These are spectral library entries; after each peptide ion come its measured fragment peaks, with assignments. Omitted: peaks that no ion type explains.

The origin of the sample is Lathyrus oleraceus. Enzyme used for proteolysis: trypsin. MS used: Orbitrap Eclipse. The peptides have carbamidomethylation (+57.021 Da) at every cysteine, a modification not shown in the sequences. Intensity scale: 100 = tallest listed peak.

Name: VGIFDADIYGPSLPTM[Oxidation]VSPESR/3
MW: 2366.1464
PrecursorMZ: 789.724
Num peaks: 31
120.0802 7 Imm-F
136.0750 9 Imm-Y
171.1127 9 GI internal
262.1504 16 y2+
270.1790 7 b3+
328.1332 7 PTM[Oxidation]-H2O internal
346.1444 6 PTM[Oxidation] internal
445.2113 6 PTM[Oxidation]V internal
449.1682 9 FDAD internal
478.2454 7 y9-CH4SO++
488.2464 24 y4+
501.2381 10 y9-H2O++
510.2455 45 y9++
566.7899 6 y10++
575.2780 41 y5+
658.8268 6 y12++
674.3466 24 y6+
700.3295 7 b7-H2O+
718.3403 16 b7+
757.3831 10 y7-CH4SO+
821.3813 14 y7+
831.4254 18 b8+
858.4324 10 y8-CH4SO+
922.4333 15 y8+
955.4840 52 y9-CH4SO+
1001.4670 18 y9-H2O+
1019.4821 100 y9+
1051.5081 11 b10+
1217.5745 8 b12-H2O+
1235.5950 6 b12+
1330.6644 6 b13-H2O+
Probability: 0.99

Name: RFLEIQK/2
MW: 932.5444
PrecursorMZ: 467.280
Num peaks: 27
84.0440 28 Imm-E-H2O
84.0804 33 Imm-K-NH3
86.0960 39 Imm-L/I
101.0705 13 Imm-Q
102.0546 5 Imm-E
120.0805 20 Imm-F
129.1017 62 y1-H2O+
130.0857 24 y1-NH3+
147.1125 26 y1+
242.1510 2 IQ internal
257.1609 10 y2-H2O+
258.1448 20 y2-NH3+
259.1551 2 y4++
275.1717 6 y2+
304.1771 2 b2+
388.2567 3 y3+
389.2665 2 a3+
417.2615 10 b3+
458.7667 16 parent-NH3++
518.3088 11 a4+
529.2784 8 b4-NH3+
546.3042 100 b4+
631.3934 21 a5+
642.3625 2 b5-NH3+
659.3878 46 b5+
759.4508 14 a6+
787.4462 24 b6+
Probability: 0.99

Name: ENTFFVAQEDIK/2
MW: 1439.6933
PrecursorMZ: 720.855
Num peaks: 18
101.0707 33 Imm-Q
120.0807 84 Imm-F
129.1018 23 y1-H2O+
147.1129 21 y1+
226.0826 41 b2-H2O+
244.0931 31 b2+
260.1974 28 y2+
327.1306 78 b3-H2O+
345.1427 29 b3+
375.2209 15 y3+
474.1990 30 b4-H2O+
504.2666 20 y4+
615.3046 13 y5-NH3+
632.3246 16 y5+
703.3625 100 y6+
802.4313 79 y7+
949.4976 79 y8+
1096.5651 17 y9+
Probability: 0.99

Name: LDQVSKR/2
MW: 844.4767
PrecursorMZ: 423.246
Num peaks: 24
84.0442 29 Imm-Q-NH3
84.0804 18 Imm-K-NH3
86.0961 100 Imm-L/I
101.0705 24 Imm-Q
157.1080 9 y1-H2O+
175.1187 51 y1+
201.1232 34 a2+
229.1181 29 b2+
244.0930 15 DQ internal
300.1857 52 y5-H2O++
300.6773 67 y5-NH3++
303.2147 8 y2+
309.1898 28 y5++
357.1772 28 b3+
366.7041 63 y6++
390.2464 83 y3+
472.2840 6 y4-NH3+
489.3154 87 y4+
599.3693 9 y5-H2O+
600.3478 34 y5-NH3+
617.3738 90 y5+
714.3880 6 y6-H2O+
715.3726 14 y6-NH3+
732.4009 97 y6+
Probability: 0.99

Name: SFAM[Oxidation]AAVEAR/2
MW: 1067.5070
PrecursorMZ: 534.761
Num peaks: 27
84.0442 3 Imm-E-H2O
120.0808 16 Imm-F
158.0923 3 y1-NH3+
175.1192 21 y1+
207.1131 100 a2+
219.0802 11 AM[Oxidation] internal
235.1081 30 b2+
246.1565 24 y2+
288.1351 5 b3-H2O+
290.1173 8 AM[Oxidation]A internal
306.1457 26 b3+
350.1931 7 y7-CH4SO++
375.1995 13 y3+
382.1928 6 y7++
385.7125 15 y8-CH4SO++
417.7111 5 y8++
453.1805 5 b4+
474.2688 22 y4+
502.7627 14 parent-CH4SO++
531.2611 2 b6-CH4SO+
545.3055 46 y5+
599.3137 2 y6-NH3+
616.3428 93 y6+
699.3792 28 y7-CH4SO+
763.3773 24 y7+
770.4163 43 y8-CH4SO+
834.4139 36 y8+
Probability: 0.99